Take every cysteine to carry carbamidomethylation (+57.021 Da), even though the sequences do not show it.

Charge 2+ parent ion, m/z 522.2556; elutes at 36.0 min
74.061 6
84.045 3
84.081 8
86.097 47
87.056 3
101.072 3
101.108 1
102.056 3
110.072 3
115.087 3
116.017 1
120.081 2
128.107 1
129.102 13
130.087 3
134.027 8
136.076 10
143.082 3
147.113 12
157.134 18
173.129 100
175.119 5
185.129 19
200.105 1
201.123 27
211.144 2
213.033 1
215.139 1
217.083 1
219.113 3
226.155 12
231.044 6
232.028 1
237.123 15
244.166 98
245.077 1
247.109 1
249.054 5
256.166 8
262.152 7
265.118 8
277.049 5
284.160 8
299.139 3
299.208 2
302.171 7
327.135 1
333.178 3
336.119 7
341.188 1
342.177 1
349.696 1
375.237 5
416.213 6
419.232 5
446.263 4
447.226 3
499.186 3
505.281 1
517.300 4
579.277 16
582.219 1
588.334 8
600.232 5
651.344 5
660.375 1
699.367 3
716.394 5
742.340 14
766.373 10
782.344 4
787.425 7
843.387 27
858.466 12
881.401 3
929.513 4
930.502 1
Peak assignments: y1 +K = 147.11 | y2 +P = 244.17 | y4 +GD = 416.21 | y5 +Y = 579.28 | y6 +Y = 742.34 | y7 +T = 843.39 | b2 +SL = 201.12 | b3 +T = 302.17 | y1-H2O = 129.10 | y1-NH3 = 130.09 | y2-H2O = 226.16 | b3-H2O = 284.16 | b4-H2O = 447.23 | a2 = 173.13 | int(LT) = 215.14 | int(TY-CO) = 237.12 | int(TY-H2O) = 247.11 | int(TY) = 265.12 | int(YY-CO) = 299.14 | int(YY) = 327.14 | int(YGD) = 336.12 | int(YYGD) = 499.19 | Imm-T = 74.06 | Imm-K-NH3 = 84.08 | Imm-L/I = 86.10 | Imm-K = 101.11 | Imm-Y = 136.08
Matches: {"SLTYYGDPK": "firm, 99%"}
Modified residues: none | Chemical formula: C48H70N10O16 | Monoisotopic mass: 1042.4971 Da | Share of listed intensity explained: 68% | Cleavages seen: 6 of 8 | Measured neutral mass: 1042.497 Da | Stretches of unproven order: S1-L2, G6-D7
Looks chimeric with: LAAAQAALGEK (2+, m/z 521.80): b2 = 185.13 | b3 = 256.17 | y3 = 333.18 | y4 = 446.26 | y5 = 517.30 | y6 = 588.33 | y7 = 716.39 | y8 = 787.43 | y9 = 858.47

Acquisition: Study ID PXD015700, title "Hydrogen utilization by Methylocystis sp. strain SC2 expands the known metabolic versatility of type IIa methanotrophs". This one is from Methylocystis hydrogenophila. The peptides come from proteins digested with trypsin. Mass spectrometer used: Q Exactive.